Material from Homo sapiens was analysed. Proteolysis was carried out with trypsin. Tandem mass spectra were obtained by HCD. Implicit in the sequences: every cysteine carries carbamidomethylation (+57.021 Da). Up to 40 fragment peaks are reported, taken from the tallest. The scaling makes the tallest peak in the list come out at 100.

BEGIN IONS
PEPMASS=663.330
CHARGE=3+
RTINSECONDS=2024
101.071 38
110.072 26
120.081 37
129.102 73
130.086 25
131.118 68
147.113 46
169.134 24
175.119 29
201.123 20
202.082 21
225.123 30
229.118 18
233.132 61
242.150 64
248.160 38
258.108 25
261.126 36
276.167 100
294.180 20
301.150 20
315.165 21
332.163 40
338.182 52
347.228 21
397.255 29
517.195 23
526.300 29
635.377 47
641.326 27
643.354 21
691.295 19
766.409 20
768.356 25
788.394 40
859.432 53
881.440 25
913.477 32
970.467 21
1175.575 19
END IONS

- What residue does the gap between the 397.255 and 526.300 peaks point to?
  The spacing of 129.045 matches glutamate (E), whose residue mass is 129.043.

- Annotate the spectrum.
  147.113,y1
397.255,y3
526.300,y4
641.326,y5
788.394,y6
859.432,y7
1175.575,y10
242.150,b2
129.102,y1-H2O
130.086,y1-NH3
970.467,y8-NH3
225.123,b2-NH3
338.182,b3-H2O
301.150,int(TQA)
315.165,int(NSI)
101.071,Imm-Q
110.072,Imm-H
120.081,Imm-F

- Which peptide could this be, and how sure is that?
    LQNSIQESTQAFDEHLK: confident

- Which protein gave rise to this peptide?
  Cilia- and flagella-associated protein 43 (CFAP43, Q8NDM7), residues 1189 to 1205.